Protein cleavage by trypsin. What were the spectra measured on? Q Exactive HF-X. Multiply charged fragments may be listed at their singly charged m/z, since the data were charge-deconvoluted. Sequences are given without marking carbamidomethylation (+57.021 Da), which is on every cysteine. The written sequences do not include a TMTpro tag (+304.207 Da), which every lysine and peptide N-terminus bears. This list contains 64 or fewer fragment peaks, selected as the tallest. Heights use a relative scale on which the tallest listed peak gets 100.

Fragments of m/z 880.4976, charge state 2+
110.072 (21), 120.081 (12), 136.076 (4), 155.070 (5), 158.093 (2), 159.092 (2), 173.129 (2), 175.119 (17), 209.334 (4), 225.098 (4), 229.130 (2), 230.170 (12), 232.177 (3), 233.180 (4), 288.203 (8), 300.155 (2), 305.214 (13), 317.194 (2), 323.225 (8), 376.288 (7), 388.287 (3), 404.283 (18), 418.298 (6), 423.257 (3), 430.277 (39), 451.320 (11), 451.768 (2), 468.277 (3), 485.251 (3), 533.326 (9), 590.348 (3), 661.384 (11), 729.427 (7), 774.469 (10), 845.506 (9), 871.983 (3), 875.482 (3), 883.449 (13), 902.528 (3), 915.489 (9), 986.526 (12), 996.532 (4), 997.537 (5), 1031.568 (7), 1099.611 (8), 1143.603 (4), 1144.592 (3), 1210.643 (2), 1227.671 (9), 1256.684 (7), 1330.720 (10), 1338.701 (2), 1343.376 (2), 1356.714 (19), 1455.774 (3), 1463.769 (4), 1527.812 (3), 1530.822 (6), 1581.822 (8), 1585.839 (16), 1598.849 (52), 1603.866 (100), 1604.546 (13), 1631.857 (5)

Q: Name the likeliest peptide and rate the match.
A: VEQLAGQ(+0.98)LADLAAR (0.99)

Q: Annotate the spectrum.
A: 430.277 -> y4 | 1356.714 -> y13 | 404.283 -> b1 | 175.119 -> y1 | 305.214 -> intact tag | 986.526 -> y10 | 661.384 -> b3 | 774.469 -> b4 | 1330.720 -> b10 | 1227.671 -> y12 | 533.326 -> b2 | 845.506 -> b5 | 915.489 -> y9 | 1099.611 -> y11 | 376.288 -> a1 | 729.427 -> y7 | 1031.568 -> b7 | 871.983 -> precursor-NH3²⁺ | 485.251 -> y10-NH3²⁺ | 902.528 -> b6 | 1338.701 -> y13-H2O | 317.194 -> y3 | 158.093 -> y1-NH3 | 300.155 -> internal GQ(+0.98)L | 1210.643 -> y12-NH3 | 229.130 -> y2-NH3